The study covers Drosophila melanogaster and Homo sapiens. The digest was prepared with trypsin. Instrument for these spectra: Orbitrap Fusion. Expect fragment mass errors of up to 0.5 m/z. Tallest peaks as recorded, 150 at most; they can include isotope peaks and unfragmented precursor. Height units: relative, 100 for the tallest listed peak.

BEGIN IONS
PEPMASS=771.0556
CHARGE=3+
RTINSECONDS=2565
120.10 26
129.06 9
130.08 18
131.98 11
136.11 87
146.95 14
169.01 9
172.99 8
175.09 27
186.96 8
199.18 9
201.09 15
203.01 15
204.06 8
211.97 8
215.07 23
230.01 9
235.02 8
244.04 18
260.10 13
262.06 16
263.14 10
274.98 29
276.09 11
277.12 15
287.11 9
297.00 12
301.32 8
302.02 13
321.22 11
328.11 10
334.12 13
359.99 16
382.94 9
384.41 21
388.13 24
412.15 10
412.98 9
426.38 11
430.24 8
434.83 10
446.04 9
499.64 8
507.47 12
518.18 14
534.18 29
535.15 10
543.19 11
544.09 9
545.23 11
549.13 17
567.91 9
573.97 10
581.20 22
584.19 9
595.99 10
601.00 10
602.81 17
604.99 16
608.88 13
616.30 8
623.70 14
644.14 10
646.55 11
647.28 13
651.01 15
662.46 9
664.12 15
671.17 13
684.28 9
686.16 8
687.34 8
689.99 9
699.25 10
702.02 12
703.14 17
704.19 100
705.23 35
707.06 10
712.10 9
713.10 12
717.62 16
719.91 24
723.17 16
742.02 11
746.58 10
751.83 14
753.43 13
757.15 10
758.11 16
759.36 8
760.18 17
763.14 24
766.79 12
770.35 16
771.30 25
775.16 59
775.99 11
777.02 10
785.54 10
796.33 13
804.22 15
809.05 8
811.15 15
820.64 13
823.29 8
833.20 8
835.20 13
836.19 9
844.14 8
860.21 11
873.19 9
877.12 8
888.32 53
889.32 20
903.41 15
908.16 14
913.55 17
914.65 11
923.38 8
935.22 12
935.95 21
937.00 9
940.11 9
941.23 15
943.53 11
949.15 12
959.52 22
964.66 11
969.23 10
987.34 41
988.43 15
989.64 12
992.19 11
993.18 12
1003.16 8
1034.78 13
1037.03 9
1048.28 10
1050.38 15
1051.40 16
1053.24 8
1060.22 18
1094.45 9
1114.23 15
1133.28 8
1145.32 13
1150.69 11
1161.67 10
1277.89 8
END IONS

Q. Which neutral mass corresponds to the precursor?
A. It is 2310.145 Da, since (m/z − 1.00728) × 3 gives that value.

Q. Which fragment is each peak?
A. 175.09 y1 +R | 534.18 y4 +ETE | 647.28 y5 +L | 704.19 y6 +G | 775.16 y7 +A | 888.32 y8 +L | 987.34 y9 +V | 274.98 b2 +NC[Carbamidomethyl] | 713.10 b6 | 860.21 b7 +F | 1048.28 b9 +MG | 686.16 y6-H2O | 581.20 b10²⁺ or b5-NH3 | 120.10 F immonium | 136.11 Y immonium | 535.15 y4+i | 705.23 y6+i | 775.99 y7+i | 988.43 y9+i

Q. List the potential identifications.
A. NC[Carbamidomethyl]LPLDFMGLYVLAGLETER, probability 99%

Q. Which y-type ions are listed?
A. y1, y4, y5, y6, y7, y8 and y9.

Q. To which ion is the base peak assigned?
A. m/z: 704.19 | Ion: y6 | Description: the last 6 residues (GLETER), charge 1+